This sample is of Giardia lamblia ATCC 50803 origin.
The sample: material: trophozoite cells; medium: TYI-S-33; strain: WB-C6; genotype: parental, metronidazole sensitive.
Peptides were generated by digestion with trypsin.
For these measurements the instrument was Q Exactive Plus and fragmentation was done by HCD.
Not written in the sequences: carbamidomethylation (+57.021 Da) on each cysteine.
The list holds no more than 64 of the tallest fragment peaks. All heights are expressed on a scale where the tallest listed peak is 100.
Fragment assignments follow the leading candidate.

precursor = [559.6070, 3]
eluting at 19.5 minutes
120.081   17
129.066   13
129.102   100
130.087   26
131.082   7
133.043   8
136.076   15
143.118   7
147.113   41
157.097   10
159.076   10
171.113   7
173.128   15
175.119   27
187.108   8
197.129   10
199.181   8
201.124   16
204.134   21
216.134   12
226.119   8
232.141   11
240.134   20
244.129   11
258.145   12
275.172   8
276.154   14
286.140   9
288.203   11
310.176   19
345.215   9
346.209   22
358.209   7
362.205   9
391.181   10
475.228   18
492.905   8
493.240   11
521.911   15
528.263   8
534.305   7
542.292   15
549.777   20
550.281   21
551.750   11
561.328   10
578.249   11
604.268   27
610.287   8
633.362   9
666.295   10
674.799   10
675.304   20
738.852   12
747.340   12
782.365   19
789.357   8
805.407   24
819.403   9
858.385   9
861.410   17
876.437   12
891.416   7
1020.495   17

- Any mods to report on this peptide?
  No, none to report.

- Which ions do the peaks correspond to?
  129.10: y1-H2O
130.09: y1-NH3
133.04: immonium C(cam)
136.08: immonium Y
147.11: y1
173.13: a2
201.12: b2
310.18: y2
492.91: y12+++
493.24: y12+++ 13C
521.91: y13+++
578.25: b10++
610.29: y10++
666.30: y11-NH3++
674.80: y11++
675.30: b12-H2O++
738.85: y12++
782.37: y13++
819.40: y6
858.39: b8

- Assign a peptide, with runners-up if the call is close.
  1) ISKENNGDHCIVYK, firm